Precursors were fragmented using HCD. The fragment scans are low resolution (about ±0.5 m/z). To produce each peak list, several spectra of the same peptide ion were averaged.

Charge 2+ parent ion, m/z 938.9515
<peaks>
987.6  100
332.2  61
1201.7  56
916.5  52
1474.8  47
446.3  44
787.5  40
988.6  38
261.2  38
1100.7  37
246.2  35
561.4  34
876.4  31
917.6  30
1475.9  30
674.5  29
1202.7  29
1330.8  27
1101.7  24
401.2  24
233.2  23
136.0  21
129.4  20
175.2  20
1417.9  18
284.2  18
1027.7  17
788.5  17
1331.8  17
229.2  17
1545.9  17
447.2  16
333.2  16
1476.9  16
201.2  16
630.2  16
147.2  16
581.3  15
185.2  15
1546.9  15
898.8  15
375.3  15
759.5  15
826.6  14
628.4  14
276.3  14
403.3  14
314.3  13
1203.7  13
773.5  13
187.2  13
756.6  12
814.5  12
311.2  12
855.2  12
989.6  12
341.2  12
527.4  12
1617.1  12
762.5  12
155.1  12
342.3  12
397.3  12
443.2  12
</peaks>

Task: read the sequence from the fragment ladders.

The neutral mass of the precursor (m/z 938.9515, 2+) is 1875.888 Da.

y series from the C-terminal end, starting value H2O + H+ (19.018):
y1 175.2: +156.2 = R
y2 246.2: +71.0 = A
y3 375.3: +129.1 = E
y4 446.3: +71.0 = A
y5 561.4: +115.1 = D
y6 674.5: +113.1 = L/I
y7 787.5: +113.0 = L/I
y8 916.5: +129.0 = E
y9 987.6: +71.1 = A
y10 1100.7: +113.1 = L/I
y11 1201.7: +101.0 = T
y12 1330.8: +129.1 = E
y13 1417.9: +87.1 = S
y14 1474.8: +56.9 = G
y15 1545.9: +71.1 = A
Remaining mass between the last y ion and MH+: 331.0 = residues not identified by this step

b fragments, read from the N-terminus, starting with one proton (1.007):
b2 261.2: +260.2 = possibly E + M, or F + L/I, or L/I + M(+15.99), or P + Y
b3 332.2: +71.0 = A
b4 403.3: +71.1 = A
b? 1203.7: +800.4 = residues not identified by this step

The steps fix {260.2}AAGSETLAELLDAEAR, where a mass stands for residues that they leave open. Any L could be I.

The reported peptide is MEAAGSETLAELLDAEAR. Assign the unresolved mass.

ME accounts for the 260.2 gap (calc. 260.083).
Peptide mass: 1875.888 Da (calculated).

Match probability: 0.99
Ion assignments: 987.6 y9, 332.2 b3, 1201.7 y11, 916.5 y8, 1474.8 y14, 446.3 y4, 787.5 y7, 988.6 y9 M+1, 261.2 b2, 1100.7 y10, 246.2 y2, 561.4 y5, 917.6 y8 M+1, 1475.9 y14 M+1, 674.5 y6, 1202.7 y11 M+1, 1330.8 y12, 1101.7 y10 M+1, 233.2 a2, 175.2 y1, 1417.9 y13, 788.5 y7 M+1, 1331.8 y12 M+1, 229.2 y2-NH3, 1545.9 y15, 447.2 y4 M+1, 1546.9 y15 M+1, 375.3 y3, 403.3 b4, 314.3 b3-H2O, 1203.7 b12, 773.5 y15++, 443.2 b5-NH3